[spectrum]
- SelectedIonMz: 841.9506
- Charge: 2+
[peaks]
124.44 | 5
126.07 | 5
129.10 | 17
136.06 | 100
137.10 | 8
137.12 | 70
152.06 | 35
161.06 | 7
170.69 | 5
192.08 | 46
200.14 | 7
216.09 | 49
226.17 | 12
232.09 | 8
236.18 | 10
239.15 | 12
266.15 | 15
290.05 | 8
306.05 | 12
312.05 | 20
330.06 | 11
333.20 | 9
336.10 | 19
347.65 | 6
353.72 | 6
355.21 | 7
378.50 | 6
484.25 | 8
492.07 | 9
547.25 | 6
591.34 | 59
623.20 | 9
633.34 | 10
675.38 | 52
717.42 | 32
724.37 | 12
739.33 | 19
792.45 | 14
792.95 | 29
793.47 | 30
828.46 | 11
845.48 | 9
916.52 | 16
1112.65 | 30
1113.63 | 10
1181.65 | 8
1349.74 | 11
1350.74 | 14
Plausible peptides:
1. VK[Label:13C(6)15N(2)]PAS[Phospho]PVAQPK[Label:13C(6)15N(2)]EEAK[Label:13C(6)15N(2)]	99%
Calculated monoisotopic mass: 1681.8866 Da; Share of listed intensity explained: 42%; Protein match: RNA-binding protein 33 (RBM33, Q96EV2); Residues: 761-775; Observed mass: 1681.887 Da; Order not shown by the fragments: V1-K2, P3-S5, P6-V7, P10-K11, A14-K15
Fragment assignments: y2 at 226.17 | y3 at 355.21 | y4 at 484.25 | y6 at 717.42 | y7 at 845.48 | y8 at 916.52 | y10 at 1112.65 | y13++ at 724.37 | b2 at 236.18 | y1-H2O at 137.12 | y7-NH3 at 828.46 | y13-H3PO4 at 1349.74 | y13-H3PO4++ at 675.38 | b11-H2O at 1181.65 | b11-H2O++ at 591.34 | int. PAS[Phospho] at 336.10 | y13-H3PO4 iso1 at 1350.74

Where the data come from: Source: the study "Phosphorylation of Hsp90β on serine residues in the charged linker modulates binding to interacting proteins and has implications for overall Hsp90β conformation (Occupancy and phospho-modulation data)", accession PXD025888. Sample from Homo sapiens. Acquisition instrument: Orbitrap Fusion.